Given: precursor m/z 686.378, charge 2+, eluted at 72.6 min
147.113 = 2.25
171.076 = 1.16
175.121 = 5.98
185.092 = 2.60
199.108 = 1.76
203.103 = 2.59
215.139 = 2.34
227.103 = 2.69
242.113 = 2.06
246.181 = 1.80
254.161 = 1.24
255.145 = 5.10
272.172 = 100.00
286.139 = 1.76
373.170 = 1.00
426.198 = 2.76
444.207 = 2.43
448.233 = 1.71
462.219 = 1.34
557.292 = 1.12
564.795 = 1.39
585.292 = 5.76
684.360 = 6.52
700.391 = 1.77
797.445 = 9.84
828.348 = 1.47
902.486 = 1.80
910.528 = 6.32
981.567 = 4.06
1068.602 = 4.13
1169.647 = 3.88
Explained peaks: y1 +R = 175.121; y3 +C(+57.02)L = 448.233; y4 +H = 585.292; y5 +V = 684.360; y6 +I = 797.445; y7 +I = 910.528; y8 +A = 981.567; y9 +S = 1068.602; y10 +T = 1169.647; b2 +TT = 203.103; b5 +TSA = 462.219; b2-H2O = 185.092; b3-H2O = 286.139; b4-H2O = 373.170; b5-H2O = 444.207; b6-H2O = 557.292
Likeliest peptide: TTTSAIIVHC(+57.02)LR - high, 99%
Formula: C58H102N18O18S | Theoretical neutral mass: 1370.7340 Da | Share of listed intensity explained: 32% | Backbone bonds with an ion: 9 of 11 | Residues the ladder does not order: C10-L11

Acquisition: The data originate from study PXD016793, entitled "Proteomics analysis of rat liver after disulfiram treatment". Biological source: Rattus norvegicus. The study asks how long-term dietary disulfiram changes the liver proteome in relation to its anti-obesity effects. Male Sprague-Dawley rats were fed standard diet alone or supplemented with a low or high dose of disulfiram for 12 weeks (8 per group). Livers were analysed by label-free proteomics. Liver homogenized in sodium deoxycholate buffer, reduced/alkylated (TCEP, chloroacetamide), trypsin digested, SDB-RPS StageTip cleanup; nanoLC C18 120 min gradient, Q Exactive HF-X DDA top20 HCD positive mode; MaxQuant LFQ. Conditions of this sample: strain: Sprague-Dawley; material: liver; treatment: disulfiram; dose: 100 mg/kg body weight; medium: standard diet; time: 12 weeks. The proteins had been digested by trypsin. Ion dissociation was performed by HCD.